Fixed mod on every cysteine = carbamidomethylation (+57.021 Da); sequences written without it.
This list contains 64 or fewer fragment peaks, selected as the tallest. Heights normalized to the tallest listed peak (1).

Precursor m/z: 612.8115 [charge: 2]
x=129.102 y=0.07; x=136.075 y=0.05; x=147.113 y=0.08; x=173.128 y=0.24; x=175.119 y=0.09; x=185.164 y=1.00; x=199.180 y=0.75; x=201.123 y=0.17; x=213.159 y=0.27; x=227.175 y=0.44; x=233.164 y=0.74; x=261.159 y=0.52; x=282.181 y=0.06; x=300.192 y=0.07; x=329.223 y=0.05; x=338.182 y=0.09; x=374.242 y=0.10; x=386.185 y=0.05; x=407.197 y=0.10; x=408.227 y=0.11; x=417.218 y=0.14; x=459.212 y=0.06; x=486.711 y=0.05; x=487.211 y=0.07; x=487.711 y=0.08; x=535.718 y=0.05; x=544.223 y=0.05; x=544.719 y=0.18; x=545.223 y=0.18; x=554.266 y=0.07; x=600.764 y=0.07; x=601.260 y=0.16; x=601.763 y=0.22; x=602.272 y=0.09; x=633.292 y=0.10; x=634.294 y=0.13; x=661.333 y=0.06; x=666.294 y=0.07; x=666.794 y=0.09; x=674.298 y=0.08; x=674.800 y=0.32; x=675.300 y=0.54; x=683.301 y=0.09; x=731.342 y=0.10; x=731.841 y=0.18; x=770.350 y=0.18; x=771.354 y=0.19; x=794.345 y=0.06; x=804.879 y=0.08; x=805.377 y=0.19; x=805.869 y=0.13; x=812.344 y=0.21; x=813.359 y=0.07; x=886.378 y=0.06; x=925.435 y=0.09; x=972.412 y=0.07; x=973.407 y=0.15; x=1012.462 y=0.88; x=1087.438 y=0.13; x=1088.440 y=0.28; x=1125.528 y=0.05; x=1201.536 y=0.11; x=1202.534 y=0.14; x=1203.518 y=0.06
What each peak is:
  147.11 y1
  407.20 y3
  554.27 y4
  683.30 y5
  812.34 y6
  925.44 y7
  1012.46 y8
  1125.53 y9
  213.16 b2
  300.19 b3
  129.10 y1-H2O
  794.35 y6-H2O
  282.18 b3-H2O
  185.16 a2
Likeliest peptide: VISLEEFMEK (99%)
Modifications: none
Monoisotopic mass: 1223.6108 Da
Error: -1.9 ppm
From protein: GDP-fucose protein O-fucosyltransferase 1 (POFUT1, P83337)
Location: 106-115
Precursor neutral mass: 1223.608 Da
Order taken from the database: M8-E9
Likely also present: ILFIFIDSDHTDNQR, 3+, precursor 611.97. Ions: y1 175.12, b2 227.18, b3 374.24, y3 417.22, y5 633.29, y6 770.35, y8 972.41, y9 1087.44

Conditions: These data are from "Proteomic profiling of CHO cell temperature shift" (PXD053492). Taxonomy: Cricetulus griseus. Conditions of this sample: strain: CHO-K1 (monoclonal antibody producing); material: cells; medium: SFM-II; treatment: temperature shift to 31 °C. Digestion enzyme: trypsin. Mass spectrometer Orbitrap Eclipse, fragmentation HCD.